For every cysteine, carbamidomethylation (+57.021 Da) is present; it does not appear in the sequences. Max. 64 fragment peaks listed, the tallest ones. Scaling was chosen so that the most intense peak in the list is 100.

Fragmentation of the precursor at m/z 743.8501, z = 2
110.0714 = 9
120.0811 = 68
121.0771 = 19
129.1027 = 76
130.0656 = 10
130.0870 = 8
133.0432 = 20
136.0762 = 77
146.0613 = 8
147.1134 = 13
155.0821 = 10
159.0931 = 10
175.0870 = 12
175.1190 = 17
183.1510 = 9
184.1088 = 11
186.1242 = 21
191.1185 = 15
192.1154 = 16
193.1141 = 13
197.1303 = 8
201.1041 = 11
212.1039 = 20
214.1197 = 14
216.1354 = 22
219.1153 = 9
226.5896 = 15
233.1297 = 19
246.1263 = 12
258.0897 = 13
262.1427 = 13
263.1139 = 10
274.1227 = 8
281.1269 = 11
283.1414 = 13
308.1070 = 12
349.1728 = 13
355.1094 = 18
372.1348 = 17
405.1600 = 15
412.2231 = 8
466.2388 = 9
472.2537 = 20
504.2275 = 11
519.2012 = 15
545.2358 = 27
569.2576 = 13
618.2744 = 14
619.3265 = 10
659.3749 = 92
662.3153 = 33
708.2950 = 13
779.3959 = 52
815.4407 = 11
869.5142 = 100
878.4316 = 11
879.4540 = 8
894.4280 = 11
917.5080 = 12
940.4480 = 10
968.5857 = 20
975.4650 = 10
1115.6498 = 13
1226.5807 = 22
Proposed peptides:
1) YPGGAFDPLGYSKD, probability 99%
Modifications: none; Calculated mass: 1485.6776 Da; Error: +5.4 ppm; Matched intensity: 32%; Backbone bonds with an ion: 8 of 13; Protein: Chlorophyll a-b binding protein 6, chloroplastic (LHCA1, Q01667); Residues whose order the peaks leave open: G3-F6, P8-L9, K13-D14
Fragment assignments: {"136.0762": "imm(Y)", "120.0811": "imm(F)", "779.3959": "y7", "662.3153": "y13^2+", "545.2358": "int. PGGAFD", "1226.5807": "y12", "212.1039": "int. PGG", "233.1297": "a2", "569.2576": "y5", "349.1728": "y3", "262.1427": "y2", "708.2950": "b7", "283.1414": "int. PGGA", "894.4280": "y8", "975.4650": "b10"}

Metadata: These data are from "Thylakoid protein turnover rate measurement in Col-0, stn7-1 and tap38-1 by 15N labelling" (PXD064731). The sample derives from Arabidopsis thaliana. Recorded for this sample: strain: Col-0; genotype: wild type; treatment: 15N metabolic labelling. The protease here was trypsin. Measured on Orbitrap Exploris 240 (HCD).